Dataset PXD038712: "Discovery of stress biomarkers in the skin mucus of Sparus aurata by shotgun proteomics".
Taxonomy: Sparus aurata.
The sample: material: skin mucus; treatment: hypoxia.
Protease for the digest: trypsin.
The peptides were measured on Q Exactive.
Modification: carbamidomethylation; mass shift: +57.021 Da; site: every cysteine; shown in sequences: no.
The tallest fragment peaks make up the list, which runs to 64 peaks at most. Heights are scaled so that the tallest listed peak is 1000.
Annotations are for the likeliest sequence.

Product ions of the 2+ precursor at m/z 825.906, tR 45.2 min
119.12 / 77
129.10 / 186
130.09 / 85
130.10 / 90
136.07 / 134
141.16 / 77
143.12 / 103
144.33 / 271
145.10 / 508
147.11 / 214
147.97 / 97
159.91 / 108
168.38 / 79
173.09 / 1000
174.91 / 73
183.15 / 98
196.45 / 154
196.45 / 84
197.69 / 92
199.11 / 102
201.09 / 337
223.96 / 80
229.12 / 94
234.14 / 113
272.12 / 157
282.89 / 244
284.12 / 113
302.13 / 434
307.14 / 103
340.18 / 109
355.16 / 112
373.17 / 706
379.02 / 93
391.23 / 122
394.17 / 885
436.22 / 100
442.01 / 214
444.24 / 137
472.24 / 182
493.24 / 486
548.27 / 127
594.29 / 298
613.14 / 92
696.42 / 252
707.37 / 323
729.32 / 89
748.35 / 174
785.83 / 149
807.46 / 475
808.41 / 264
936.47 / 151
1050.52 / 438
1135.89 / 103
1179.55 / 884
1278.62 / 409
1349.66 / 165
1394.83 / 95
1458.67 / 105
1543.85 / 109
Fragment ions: 147.11 y1; 234.14 y2; 394.17 y3; 493.24 y4; 594.29 y5; 707.37 y6; 808.41 y7; 936.47 y8; 1050.52 y9; 1179.55 y10; 1278.62 y11; 1349.66 y12; 173.09 b2; 302.13 b3; 373.17 b4; 472.24 b5; 129.10 y1-H2O; 130.09 y1-NH3; 284.12 b3-H2O; 355.16 b4-H2O; 145.10 a2; 444.24 a5; 201.09 int AE; 229.12 int VE; 272.12 int AEA
Interpretation: TAEAVENQTLTVCSK
Posterior probability: 99%
Competing matches: none in contention
Formula: C67H115N19O27S | Calculated monoisotopic mass: 1649.7931 Da | Backbone bonds with an ion: 13 of 14 | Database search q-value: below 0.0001